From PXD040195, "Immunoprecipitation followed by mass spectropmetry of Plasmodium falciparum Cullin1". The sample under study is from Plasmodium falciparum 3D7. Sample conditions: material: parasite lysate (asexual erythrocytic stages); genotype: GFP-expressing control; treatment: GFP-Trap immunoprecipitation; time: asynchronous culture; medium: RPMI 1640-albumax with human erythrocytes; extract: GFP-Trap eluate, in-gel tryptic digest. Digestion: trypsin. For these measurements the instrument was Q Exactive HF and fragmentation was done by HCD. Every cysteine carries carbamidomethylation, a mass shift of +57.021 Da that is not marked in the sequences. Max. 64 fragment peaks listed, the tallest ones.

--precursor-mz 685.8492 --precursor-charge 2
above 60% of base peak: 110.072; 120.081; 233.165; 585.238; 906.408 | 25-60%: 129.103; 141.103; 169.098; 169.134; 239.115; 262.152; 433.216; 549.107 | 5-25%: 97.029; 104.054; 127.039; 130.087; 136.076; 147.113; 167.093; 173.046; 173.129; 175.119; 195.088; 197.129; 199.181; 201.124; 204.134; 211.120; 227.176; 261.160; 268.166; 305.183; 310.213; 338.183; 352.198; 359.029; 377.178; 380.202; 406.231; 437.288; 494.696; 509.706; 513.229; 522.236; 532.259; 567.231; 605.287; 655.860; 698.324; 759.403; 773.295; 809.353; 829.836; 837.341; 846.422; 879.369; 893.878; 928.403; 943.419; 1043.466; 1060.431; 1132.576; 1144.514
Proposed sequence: not identified
Neutral mass: 1369.684 Da